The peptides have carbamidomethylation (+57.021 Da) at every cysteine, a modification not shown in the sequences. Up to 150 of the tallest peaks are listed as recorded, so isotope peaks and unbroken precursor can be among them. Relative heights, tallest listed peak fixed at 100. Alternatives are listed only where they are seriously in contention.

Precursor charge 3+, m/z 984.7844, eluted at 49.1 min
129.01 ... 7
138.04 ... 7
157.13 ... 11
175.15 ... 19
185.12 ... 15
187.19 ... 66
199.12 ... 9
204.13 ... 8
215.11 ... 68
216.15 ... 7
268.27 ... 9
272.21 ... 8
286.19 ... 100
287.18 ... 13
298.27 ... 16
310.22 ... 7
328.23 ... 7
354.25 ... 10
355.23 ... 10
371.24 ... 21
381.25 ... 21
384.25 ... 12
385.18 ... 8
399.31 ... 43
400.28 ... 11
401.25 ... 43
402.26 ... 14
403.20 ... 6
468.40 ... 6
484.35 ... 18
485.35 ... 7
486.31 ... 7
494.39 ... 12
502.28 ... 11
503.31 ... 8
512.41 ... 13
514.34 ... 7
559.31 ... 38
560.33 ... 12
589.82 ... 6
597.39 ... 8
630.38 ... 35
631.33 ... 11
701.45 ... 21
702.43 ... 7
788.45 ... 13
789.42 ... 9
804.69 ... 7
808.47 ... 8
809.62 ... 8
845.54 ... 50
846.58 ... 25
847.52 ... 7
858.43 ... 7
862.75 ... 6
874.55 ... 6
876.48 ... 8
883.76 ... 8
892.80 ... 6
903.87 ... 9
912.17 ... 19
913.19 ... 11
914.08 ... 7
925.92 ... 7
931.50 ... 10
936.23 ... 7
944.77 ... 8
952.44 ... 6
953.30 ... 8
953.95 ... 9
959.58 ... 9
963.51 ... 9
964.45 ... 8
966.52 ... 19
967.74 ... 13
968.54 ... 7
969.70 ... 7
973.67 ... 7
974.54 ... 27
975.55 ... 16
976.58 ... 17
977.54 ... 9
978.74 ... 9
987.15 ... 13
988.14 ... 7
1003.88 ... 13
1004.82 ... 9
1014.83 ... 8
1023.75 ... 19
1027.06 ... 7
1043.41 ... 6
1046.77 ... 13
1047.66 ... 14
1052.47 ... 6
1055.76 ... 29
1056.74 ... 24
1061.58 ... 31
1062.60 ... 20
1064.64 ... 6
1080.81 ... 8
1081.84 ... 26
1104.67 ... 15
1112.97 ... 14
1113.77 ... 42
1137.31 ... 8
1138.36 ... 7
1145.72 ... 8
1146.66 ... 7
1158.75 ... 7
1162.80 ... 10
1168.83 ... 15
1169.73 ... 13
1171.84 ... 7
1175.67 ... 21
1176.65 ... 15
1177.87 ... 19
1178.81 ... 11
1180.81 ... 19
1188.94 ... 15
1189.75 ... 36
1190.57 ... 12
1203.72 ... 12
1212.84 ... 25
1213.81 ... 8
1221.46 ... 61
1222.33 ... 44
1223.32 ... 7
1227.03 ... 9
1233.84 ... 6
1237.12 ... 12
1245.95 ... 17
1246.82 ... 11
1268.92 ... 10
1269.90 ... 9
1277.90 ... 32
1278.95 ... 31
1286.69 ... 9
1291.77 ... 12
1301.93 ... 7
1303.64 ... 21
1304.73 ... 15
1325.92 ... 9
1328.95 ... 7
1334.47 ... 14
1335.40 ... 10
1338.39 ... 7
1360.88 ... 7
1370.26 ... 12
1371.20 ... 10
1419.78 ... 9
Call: TLALLSEN(+0.98)GTEKEM(+15.99)DQNSEGSAAGTPER
Confidence: favoured, 70%
Also possible: TLALLSENGTEKEM(+15.99)DQN(+0.98)SEGSAAGTPER - outside chance, 15%
Protein match: Uncharacterized protein (TGME49_278720, S8G199)
Taxon: Toxoplasma gondii
Fragment ions for the leading candidate: y1-H2O (157.13), y1 (175.15), a2 (187.19), b2 (215.11), b3 (286.19), b4-H2O (381.25), y3-NH3 (384.25), b4 (399.31), b4 isotope (400.28), y3 (401.25), y3 isotope (402.26), a5 or y4-H2O (484.35), b5-H2O (494.39), y4 (502.28), b5 (512.41), y5 (559.31), y5 isotope (560.33), y6 (630.38), y6 isotope (631.33), y7 (701.45), y7 isotope (702.43), y8 (788.45), y9 (845.54), y9 isotope (846.58), y17++ (912.17), y10 (974.54), y10 isotope (975.55), y18++ (976.58), y19++ (1027.06), y20++ (1055.76), y11 (1061.58), y11 isotope (1062.60), y21++ (1112.97), y12 (1175.67), y12 isotope (1176.65), y23++ (1221.46), y24++ (1277.90), y13 (1303.64), y13 isotope (1304.73)

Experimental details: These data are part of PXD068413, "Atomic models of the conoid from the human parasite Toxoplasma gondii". The sample comes from Toxoplasma gondii. Proteolytic enzyme: trypsin. Recorded on Orbitrap Eclipse. Fragment m/z values are accurate only to about 0.5.